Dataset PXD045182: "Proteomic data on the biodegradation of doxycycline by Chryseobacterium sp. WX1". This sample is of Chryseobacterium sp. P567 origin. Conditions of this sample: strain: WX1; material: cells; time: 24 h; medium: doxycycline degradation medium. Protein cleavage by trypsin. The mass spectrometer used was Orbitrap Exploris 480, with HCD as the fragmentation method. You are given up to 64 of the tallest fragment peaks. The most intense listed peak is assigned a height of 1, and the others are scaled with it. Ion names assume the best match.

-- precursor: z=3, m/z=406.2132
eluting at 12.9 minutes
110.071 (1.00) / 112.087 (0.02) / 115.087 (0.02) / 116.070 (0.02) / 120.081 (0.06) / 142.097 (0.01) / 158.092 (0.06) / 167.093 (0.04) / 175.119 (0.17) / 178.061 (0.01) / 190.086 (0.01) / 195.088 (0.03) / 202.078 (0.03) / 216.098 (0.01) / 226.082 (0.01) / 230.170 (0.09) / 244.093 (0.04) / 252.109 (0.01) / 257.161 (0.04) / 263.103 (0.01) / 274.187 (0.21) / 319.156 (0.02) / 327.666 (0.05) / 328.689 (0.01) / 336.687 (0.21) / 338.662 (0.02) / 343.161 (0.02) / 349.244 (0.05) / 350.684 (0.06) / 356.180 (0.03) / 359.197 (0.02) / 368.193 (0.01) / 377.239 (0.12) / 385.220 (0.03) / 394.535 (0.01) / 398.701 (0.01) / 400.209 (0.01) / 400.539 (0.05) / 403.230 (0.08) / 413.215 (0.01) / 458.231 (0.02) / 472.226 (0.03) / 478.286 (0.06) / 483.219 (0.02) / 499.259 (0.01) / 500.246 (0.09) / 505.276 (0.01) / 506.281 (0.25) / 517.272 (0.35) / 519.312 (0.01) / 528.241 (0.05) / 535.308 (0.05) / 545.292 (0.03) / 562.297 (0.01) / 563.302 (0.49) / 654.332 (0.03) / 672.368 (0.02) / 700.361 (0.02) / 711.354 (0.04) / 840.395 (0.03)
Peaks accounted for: 175.12 y1+ +R, 274.19 y2+ +V, 403.23 y3+ +E, 517.27 y4+ +N, 654.33 y5+ +H, 327.67 y5++, 711.35 y6+ +G, 356.18 y6++, 840.40 y7+ +E, 377.24 b1+ +(+229.16)-F, 506.28 b2+ +E, 563.30 b3+ +G, 700.36 b4+ +H, 350.68 b4++, 472.23 b6++ +NE, 158.09 y1-NH3+, 257.16 y2-NH3+, 385.22 y3-H2O+, 499.26 y4-H2O+, 500.25 y4-NH3+, 319.16 y5-NH3++, 545.29 b3-H2O+, 398.70 b5-H2O++, 349.24 a1+, 478.29 a2+, 535.31 a3+, 672.37 a4+, 400.21 precursor-H2O+++, 400.54 precursor-NH3+++, 167.09 int GH-CO, 195.09 int GH, 216.10 int NE-CO, 226.08 int NE-H2O, 244.09 int NE, 252.11 int HN, 343.16 int NEV, 110.07 imm. H, 112.09 imm. R-NH3, 120.08 imm. F, 230.17 cleaved tag
Proposed peptide: (+229.16)-FEGHNEVR [99%]
Chemical formula: C50[13C]4H82N15[15N]O16; Monoisotopic mass: 1215.6199 Da; Backbone bonds with an ion: 7 of 7; Measured neutral mass: 1215.618 Da